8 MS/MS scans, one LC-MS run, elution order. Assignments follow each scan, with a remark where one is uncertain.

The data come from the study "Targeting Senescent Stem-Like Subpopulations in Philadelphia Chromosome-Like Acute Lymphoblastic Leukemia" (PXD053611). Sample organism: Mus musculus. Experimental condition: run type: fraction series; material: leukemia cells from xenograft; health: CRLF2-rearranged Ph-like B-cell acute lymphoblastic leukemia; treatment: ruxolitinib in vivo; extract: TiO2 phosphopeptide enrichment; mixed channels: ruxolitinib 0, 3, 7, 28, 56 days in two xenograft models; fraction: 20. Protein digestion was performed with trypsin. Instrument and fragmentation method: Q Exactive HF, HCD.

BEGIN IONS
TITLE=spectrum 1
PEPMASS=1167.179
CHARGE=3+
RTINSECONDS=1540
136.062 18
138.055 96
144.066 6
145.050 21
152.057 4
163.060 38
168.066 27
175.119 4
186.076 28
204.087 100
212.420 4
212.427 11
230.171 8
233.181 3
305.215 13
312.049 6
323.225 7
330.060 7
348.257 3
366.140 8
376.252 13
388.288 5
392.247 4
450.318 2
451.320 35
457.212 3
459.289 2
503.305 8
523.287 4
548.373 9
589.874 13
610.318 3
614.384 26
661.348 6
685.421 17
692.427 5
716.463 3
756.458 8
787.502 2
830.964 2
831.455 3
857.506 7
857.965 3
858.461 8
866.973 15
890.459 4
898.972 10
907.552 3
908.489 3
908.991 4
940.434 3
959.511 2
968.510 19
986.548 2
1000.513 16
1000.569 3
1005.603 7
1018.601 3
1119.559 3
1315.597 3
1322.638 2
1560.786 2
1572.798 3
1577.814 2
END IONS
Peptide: [TMTpro]-AM[Oxidation]SSN[Glycan:HexNAc2Hex8]ETAAYK[TMTpro]
Estimated probability: 0.90
Ion assignments: 451.32 -> y1 | 614.38 -> y2 | 685.42 -> y3 | 756.46 -> y4 | 857.51 -> y5 | 986.55 -> y6 | 376.25 -> b1 | 523.29 -> b2 | 610.32 -> b3 | 940.43 -> b6 | 459.29 -> b2-CH4SO | 1119.56 -> b9-CH4SO | 348.26 -> a1 | 138.06 -> HexNAc fragment | 144.07 -> HexNAc fragment | 168.07 -> HexNAc-2H2O | 186.08 -> HexNAc-H2O | 204.09 -> HexNAc | 366.14 -> HexHexNAc | 898.97 -> Y0²⁺ | 1000.51 -> Y1²⁺ | 305.22 -> tag ion

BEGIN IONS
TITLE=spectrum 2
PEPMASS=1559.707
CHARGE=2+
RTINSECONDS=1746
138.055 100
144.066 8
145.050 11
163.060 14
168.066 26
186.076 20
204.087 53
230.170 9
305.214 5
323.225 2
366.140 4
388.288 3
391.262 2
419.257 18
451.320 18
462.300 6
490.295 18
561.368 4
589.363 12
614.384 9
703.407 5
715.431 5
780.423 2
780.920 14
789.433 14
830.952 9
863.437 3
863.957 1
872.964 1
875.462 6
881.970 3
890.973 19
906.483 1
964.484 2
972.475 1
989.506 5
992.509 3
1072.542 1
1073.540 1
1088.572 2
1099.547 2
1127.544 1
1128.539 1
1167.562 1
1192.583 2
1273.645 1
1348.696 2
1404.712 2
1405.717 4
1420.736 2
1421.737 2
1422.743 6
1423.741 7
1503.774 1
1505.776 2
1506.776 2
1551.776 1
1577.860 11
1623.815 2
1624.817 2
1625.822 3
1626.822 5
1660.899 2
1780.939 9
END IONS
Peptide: [TMTpro]-NAVN[Glycan:HexNAc2Hex7]C[Carbamidomethyl]TYK[TMTpro]
Estimated probability: 0.90
Ion assignments: 451.32 -> y1 | 614.38 -> y2 | 715.43 -> y3 | 875.46 -> y4 | 989.51 -> y5 | 1088.57 -> y6 | 419.26 -> b1 | 490.30 -> b2 | 589.36 -> b3 | 703.41 -> b4 | 863.44 -> b5 | 964.48 -> b6 | 1127.54 -> b7 | 972.48 -> y5-NH3 | 391.26 -> a1 | 462.30 -> a2 | 561.37 -> a3 | 1099.55 -> a7 | 138.06 -> HexNAc fragment | 144.07 -> HexNAc fragment | 168.07 -> HexNAc-2H2O | 186.08 -> HexNAc-H2O | 204.09 -> HexNAc | 366.14 -> HexHexNAc | 789.43 -> Y0²⁺ | 890.97 -> Y1²⁺ | 992.51 -> Y2²⁺ | 1073.54 -> Y3²⁺ | 1577.86 -> Y0 | 1780.94 -> Y1 | 305.21 -> tag ion | 1128.54 -> b7 M+1

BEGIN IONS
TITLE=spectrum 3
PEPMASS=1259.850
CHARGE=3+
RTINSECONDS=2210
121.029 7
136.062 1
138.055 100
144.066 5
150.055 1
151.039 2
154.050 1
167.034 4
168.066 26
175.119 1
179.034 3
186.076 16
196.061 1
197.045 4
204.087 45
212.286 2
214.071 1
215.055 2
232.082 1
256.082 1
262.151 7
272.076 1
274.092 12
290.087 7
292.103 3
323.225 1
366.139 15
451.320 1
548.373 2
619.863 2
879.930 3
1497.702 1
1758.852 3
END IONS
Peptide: not identified

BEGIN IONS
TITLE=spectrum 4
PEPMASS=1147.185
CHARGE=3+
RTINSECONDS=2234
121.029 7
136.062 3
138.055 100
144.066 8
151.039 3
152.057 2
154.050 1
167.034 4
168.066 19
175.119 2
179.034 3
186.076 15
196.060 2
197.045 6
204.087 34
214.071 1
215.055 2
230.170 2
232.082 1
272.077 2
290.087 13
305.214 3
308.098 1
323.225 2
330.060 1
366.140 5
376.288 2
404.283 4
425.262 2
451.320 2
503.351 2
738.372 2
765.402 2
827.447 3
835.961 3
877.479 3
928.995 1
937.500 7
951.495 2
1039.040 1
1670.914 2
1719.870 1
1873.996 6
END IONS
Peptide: [TMTpro]-VVN[Glycan:HexNAc4Hex4NeuGc1]STTGPGEHLR selected as M+1
Estimated probability: 0.90
Ion assignments: 175.12 -> y1 | 425.26 -> y3 | 765.40 -> y7 | 404.28 -> b1 | 503.35 -> b2 | 376.29 -> a1 | 138.06 -> HexNAc fragment | 144.07 -> HexNAc fragment | 168.07 -> HexNAc-2H2O | 186.08 -> HexNAc-H2O | 204.09 -> HexNAc | 290.09 -> NeuGc-H2O | 308.10 -> NeuGc | 366.14 -> HexHexNAc | 835.96 -> Y0²⁺ | 937.50 -> Y1²⁺ | 1039.04 -> Y2²⁺ | 1670.91 -> Y0 | 1874.00 -> Y1 | 305.21 -> tag ion

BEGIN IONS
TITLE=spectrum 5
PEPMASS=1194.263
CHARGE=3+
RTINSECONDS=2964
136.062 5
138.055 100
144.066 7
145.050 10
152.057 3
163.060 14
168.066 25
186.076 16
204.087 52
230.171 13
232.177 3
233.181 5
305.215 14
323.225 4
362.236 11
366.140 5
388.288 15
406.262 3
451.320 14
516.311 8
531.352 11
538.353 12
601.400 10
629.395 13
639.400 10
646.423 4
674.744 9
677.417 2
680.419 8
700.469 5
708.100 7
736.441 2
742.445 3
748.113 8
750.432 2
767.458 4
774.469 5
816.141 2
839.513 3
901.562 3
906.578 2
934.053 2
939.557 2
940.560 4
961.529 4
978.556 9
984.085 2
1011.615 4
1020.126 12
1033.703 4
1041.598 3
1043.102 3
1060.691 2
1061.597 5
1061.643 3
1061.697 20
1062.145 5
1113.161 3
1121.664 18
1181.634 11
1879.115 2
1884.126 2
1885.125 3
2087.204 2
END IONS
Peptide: [TMTpro]-GPGIK[TMTpro]PN[Glycan:HexNAc2Hex7]QTSK[TMTpro] selected as M+1
Estimated probability: 0.90
Ion assignments: 451.32 -> y1 | 538.35 -> y2 | 639.40 -> y3 | 767.46 -> y4 | 978.56 -> y6 | 839.51 -> y10²⁺ | 362.24 -> b1 | 516.31 -> b3 | 629.40 -> b4 | 1061.70 -> b5 | 531.35 -> b5²⁺ | 750.43 -> y4-NH3 | 961.53 -> y6-NH3 | 742.45 -> b9-H2O²⁺ | 601.40 -> a4 | 1033.70 -> a5 | 138.06 -> HexNAc fragment | 144.07 -> HexNAc fragment | 168.07 -> HexNAc-2H2O | 186.08 -> HexNAc-H2O | 204.09 -> HexNAc | 366.14 -> HexHexNAc | 680.42 -> Y0³⁺ | 748.11 -> Y1³⁺ | 1020.13 -> Y0²⁺ | 1121.66 -> Y1²⁺ | 700.47 -> PGIK[TMTpro] internal | 305.22 -> tag ion

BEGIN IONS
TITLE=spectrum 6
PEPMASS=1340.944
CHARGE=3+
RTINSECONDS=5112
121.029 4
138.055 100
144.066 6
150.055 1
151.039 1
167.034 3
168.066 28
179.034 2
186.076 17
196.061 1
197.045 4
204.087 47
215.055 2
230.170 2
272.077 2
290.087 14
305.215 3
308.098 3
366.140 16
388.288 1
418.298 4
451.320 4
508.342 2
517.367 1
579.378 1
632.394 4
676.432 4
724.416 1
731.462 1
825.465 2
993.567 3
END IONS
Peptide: no peptide assigned

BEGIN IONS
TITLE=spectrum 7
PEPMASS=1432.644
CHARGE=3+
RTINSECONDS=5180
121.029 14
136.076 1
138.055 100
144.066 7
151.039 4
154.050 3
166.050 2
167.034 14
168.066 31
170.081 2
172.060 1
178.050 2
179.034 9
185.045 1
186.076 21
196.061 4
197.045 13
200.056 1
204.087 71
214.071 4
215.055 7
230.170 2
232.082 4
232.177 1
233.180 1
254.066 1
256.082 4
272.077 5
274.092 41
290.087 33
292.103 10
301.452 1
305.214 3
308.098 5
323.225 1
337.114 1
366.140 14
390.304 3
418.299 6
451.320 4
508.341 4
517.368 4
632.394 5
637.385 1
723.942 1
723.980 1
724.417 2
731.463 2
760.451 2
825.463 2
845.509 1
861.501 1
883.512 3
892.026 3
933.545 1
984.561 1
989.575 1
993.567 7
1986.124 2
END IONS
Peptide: [TMTpro]-IVDVN[Glycan:HexNAc4Hex5NeuAc2NeuGc1]LTSEGK[TMTpro] selected as M+1
Estimated probability: 0.90
Ion assignments: 451.32 -> y1 | 508.34 -> y2 | 637.39 -> y3 | 724.42 -> y4 | 825.46 -> y5 | 418.30 -> b1 | 517.37 -> b2 | 632.39 -> b3 | 731.46 -> b4 | 845.51 -> b5 | 390.30 -> a1 | 138.06 -> HexNAc fragment | 144.07 -> HexNAc fragment | 168.07 -> HexNAc-2H2O | 186.08 -> HexNAc-H2O | 204.09 -> HexNAc | 274.09 -> NeuAc-H2O | 290.09 -> NeuGc-H2O | 292.10 -> NeuAc | 308.10 -> NeuGc | 366.14 -> HexHexNAc | 892.03 -> Y0²⁺ | 993.57 -> Y1²⁺ | 1986.12 -> Y1 | 305.21 -> tag ion

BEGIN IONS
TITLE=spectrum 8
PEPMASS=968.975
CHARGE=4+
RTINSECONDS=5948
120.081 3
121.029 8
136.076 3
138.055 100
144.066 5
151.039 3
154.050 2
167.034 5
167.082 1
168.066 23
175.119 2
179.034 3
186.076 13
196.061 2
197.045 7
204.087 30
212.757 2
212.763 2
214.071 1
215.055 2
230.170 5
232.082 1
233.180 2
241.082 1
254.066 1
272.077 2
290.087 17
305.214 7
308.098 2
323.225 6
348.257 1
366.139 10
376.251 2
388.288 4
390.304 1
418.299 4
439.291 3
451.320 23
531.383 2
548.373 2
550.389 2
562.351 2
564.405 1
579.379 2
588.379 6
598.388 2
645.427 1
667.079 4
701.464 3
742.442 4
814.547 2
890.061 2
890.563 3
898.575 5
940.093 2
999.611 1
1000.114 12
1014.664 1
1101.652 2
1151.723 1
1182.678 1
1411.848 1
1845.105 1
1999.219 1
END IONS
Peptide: [TMTpro]-LLN[Glycan:HexNAc4Hex4NeuGc2]HSLLLHK[TMTpro] selected as M+2
Estimated probability: 0.90
Ion assignments: 451.32 -> y1 | 588.38 -> y2 | 701.46 -> y3 | 814.55 -> y4 | 1014.66 -> y6 | 1151.72 -> y7 | 418.30 -> b1 | 531.38 -> b2 | 645.43 -> b3 | 390.30 -> a1 | 138.06 -> HexNAc fragment | 144.07 -> HexNAc fragment | 168.07 -> HexNAc-2H2O | 186.08 -> HexNAc-H2O | 204.09 -> HexNAc | 290.09 -> NeuGc-H2O | 308.10 -> NeuGc | 366.14 -> HexHexNAc | 667.08 -> Y1³⁺ | 898.58 -> Y0²⁺ | 1000.11 -> Y1²⁺ | 1101.65 -> Y2²⁺ | 1182.68 -> Y3²⁺ | 1999.22 -> Y1 | 305.21 -> tag ion